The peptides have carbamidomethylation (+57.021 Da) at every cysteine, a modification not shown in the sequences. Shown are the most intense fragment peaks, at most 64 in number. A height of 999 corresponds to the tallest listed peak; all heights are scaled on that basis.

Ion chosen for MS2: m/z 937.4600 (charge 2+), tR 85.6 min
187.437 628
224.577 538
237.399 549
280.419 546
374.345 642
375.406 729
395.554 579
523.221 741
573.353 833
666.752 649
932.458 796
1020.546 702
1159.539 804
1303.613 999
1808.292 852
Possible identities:
1. EKEAILEEEDDLWVR (about even, 60%)
Measured neutral mass: 1872.905 Da
Explained peaks: 1303.613 (y10) | 573.353 (y4) | 932.458 (y7)

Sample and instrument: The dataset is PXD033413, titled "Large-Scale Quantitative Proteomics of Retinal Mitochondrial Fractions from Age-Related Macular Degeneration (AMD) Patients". The sample analysed here came from Homo sapiens. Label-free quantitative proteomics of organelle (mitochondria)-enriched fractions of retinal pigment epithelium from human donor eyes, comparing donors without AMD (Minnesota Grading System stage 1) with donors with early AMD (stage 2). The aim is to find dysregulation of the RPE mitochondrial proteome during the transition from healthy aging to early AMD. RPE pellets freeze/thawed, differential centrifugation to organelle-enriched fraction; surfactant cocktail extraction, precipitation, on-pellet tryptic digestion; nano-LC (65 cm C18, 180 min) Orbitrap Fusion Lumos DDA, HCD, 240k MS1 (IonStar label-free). Experimental condition: material: retinal pigment epithelium, organelle-enriched fraction; clinical group: no AMD (Minnesota Grading System stage 1). The digest was prepared with trypsin. Recorded on Orbitrap Fusion Lumos.